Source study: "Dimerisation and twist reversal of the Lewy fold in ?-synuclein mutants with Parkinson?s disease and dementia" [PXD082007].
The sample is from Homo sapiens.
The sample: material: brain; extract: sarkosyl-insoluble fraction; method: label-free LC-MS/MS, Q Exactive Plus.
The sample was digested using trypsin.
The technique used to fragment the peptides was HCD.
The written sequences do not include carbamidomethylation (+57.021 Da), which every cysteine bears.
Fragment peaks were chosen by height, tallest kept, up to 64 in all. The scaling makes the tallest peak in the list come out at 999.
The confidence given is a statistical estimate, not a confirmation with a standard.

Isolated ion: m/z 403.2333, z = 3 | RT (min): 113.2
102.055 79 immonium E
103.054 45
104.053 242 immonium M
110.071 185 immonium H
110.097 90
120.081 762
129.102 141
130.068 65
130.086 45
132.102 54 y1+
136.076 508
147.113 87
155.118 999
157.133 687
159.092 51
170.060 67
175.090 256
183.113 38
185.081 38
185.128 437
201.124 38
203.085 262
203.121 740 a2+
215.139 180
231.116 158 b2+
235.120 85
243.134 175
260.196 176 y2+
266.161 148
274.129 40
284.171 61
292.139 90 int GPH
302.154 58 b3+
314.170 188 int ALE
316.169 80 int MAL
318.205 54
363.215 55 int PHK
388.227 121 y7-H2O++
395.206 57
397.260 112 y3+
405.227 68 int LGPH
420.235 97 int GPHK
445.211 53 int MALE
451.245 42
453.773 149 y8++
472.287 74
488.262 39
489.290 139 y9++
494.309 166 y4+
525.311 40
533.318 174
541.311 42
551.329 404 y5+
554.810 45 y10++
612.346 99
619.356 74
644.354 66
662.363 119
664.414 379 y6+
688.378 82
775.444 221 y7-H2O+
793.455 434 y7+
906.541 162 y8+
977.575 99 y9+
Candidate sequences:
1. VMALELGPHKI, probability 99%
Modifications: none | Error: -1.2 ppm | Intensity explained: 43% | Backbone bonds with an ion: 10 of 10 | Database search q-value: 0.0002 | Source protein: L-xylulose reductase (DCXR, Q7Z4W1) | Organism: Homo sapiens | Neutral mass: 1206.678 Da | Specificity: one end was not made by the enzyme | Stretches of unproven order: none